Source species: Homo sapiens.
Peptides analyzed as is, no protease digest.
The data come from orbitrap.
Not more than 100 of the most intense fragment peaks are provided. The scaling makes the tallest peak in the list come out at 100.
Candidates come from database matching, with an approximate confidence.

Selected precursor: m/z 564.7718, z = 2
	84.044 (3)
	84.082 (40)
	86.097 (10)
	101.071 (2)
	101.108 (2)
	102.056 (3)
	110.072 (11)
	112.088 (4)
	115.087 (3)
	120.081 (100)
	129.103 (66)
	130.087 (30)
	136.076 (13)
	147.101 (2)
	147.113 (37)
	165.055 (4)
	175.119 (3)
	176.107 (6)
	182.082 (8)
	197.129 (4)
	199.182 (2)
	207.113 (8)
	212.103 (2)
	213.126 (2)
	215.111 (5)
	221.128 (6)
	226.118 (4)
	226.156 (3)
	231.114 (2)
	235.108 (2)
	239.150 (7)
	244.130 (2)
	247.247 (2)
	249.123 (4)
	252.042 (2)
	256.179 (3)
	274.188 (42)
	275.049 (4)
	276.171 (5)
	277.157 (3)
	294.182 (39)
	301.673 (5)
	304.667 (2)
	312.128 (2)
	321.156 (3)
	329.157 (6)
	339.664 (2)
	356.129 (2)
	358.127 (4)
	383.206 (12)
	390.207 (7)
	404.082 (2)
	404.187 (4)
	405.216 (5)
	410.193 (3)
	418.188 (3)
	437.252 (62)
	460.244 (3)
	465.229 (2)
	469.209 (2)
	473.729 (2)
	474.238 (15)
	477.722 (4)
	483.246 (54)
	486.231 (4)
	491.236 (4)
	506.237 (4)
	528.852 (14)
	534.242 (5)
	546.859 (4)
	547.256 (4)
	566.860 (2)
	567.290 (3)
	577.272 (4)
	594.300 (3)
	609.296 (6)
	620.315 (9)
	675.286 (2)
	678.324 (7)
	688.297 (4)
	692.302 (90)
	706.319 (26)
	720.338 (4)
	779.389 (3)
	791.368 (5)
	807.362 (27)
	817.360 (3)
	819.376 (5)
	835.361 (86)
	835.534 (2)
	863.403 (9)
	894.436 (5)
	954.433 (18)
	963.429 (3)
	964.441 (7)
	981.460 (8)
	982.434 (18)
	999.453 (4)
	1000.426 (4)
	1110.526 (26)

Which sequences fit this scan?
{"FSDRAEEFK": "99%"}

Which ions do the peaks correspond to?
Imm-E-H2O = 84.04, Imm-K-NH3 = 84.08, Imm-K = 101.11, Imm-E = 102.06, Imm-R-NH3 = 112.09, Imm-F = 120.08, y1-H2O = 129.10, y1-NH3 = 130.09, y1 = 147.11, a2 = 207.11, b2 = 235.11, y2-H2O = 276.17, y2-NH3 = 277.16, y2 = 294.18, y6(2+) = 390.21, y3-H2O = 405.22, b7(2+) = 418.19, RAEE internal = 486.23, y8(2+) = 491.24, b4 = 506.24, b5 = 577.27, a6 = 678.32, b6 = 706.32, a7 = 807.36, b7 = 835.36, y7 = 894.44, a8 = 954.43, y8-NH3 = 964.44, y8 = 981.46, b8 = 982.43

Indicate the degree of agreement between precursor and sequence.
By calculation the m/z is 564.7696, which means an error of +3.8 ppm.